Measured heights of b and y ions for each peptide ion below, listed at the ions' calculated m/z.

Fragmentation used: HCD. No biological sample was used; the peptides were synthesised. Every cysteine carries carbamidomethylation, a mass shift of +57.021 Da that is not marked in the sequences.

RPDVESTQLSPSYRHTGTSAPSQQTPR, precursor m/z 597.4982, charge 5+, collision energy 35
136.589 4 y2++
175.119 36 y1+
254.161 19 b2+
272.172 50 y2+
299.153 6 b5++
369.188 55 b3+
373.219 51 y3+
407.214 25 y7++
457.222 15 b8++
468.257 44 b4+
501.278 99 y4+
513.764 14 b9++
557.280 15 b10++
597.299 100 b5+
629.337 29 y5+
684.331 42 b6+
684.337 42 y13++
700.675 11 b19+++
716.369 39 y6+
724.354 9 b20+++
762.387 4 y14++
785.379 35 b7+
796.395 18 y22+++
808.905 6 b14++
813.421 40 y7+
843.919 4 y15++
872.432 7 y24+++
877.434 9 b15++
887.435 9 y16++
913.437 77 b8+
927.958 5 b16++
935.961 10 y17++
979.477 8 y18++
1006.993 5 b18++
1026.521 10 b9+
1072.538 19 y10+
1086.027 10 b20++
1113.553 15 b10+
1230.607 5 y12+
1258.610 5 y23++

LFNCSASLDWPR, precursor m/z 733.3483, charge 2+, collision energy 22
175.119 5 y1+
261.160 39 b2+
272.172 76 y2+
375.203 26 b3+
458.251 48 y3+
535.233 18 b4+
546.251 7 y9++
573.278 35 y4+
603.272 100 y10++
622.265 8 b5+
676.806 29 y11++
686.362 23 y5+
693.302 14 b6+
773.394 59 y6+
780.334 5 b7+
844.431 43 y7+
893.419 6 b8+
931.463 60 y8+
1008.445 18 b9+
1091.494 37 y9+
1194.525 12 b10+
1205.537 56 y10+
1291.578 1 b11+
1352.605 2 y11+

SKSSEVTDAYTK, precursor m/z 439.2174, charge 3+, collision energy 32
147.113 30 y1+
216.134 27 b2+
248.160 79 y2+
260.124 8 b5++
303.166 7 b3+
349.671 8 y6++
360.182 7 b7++
390.198 9 b4+
411.224 45 y3+
482.261 67 y4+
519.241 81 b5+
585.270 2 b11++
597.288 94 y5+
618.309 26 b6+
698.336 100 y6+
797.404 7 y7+
834.384 4 b8+

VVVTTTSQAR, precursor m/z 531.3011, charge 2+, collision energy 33
175.119 4 y1+
199.144 79 b2+
246.156 2 y2+
281.651 1 y5++
298.213 9 b3+
332.175 1 y6++
374.215 3 y3+
382.698 1 y7++
399.260 3 b4+
432.233 1 y8++
461.247 13 y4+
562.294 23 y5+
663.342 43 y6+
764.390 83 y7+
863.458 100 y8+
962.527 5 y9+